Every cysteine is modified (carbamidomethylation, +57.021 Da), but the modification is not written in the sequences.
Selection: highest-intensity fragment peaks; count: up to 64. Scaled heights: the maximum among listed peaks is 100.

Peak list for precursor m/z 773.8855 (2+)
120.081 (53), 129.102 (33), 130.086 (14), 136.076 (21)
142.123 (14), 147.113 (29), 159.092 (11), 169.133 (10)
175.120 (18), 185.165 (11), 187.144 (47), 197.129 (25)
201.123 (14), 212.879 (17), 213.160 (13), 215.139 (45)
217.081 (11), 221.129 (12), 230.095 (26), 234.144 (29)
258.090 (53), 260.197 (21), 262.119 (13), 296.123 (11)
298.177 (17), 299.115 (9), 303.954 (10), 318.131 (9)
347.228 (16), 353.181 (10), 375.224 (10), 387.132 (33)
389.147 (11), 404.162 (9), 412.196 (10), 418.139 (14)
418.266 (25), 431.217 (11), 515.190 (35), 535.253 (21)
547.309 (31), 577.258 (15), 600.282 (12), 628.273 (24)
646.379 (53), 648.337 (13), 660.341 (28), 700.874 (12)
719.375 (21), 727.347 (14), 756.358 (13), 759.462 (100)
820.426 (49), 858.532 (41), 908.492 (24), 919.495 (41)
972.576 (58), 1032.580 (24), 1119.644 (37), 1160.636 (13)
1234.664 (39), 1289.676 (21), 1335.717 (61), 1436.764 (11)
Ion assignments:
- y1-H2O, 129.102
- y1-NH3, 130.086
- y1, 147.113
- a2, 230.095
- b2, 258.090
- y2, 260.197
- y3, 375.224
- b3, 387.132
- internal LCD, 389.147
- internal CEQ, 418.139
- b4, 515.190
- y4, 535.253
- a5, 600.282
- b5, 628.273
- y5, 648.337
- y6, 719.375
- b6, 727.347
- y7, 820.426
- y8, 919.495
- y9, 1032.580
- y10, 1160.636
- y11, 1289.676
Candidate sequences:
1. PCEQLVTALCDIK, probability 99%
Molecular formula: C65H111N17O22S2
Calculated mass: 1545.7531 Da
Error: +2.2 ppm
Cleavages seen: 11 of 12
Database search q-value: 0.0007
Measured neutral mass: 1545.756 Da
Termini: one end was not made by the enzyme

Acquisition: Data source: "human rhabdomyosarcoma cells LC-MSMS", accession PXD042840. The specimen is from Homo sapiens. Experimental condition: strain: RD cell line; EV-A71 strain H; material: cells; medium: DMEM with 2% FBS; treatment: EV-A71 infection + vehicle (PBS); dose: MOI 0.01; time: 24 h. The protease here was trypsin. Instrument and fragmentation method: Q Exactive HF, HCD.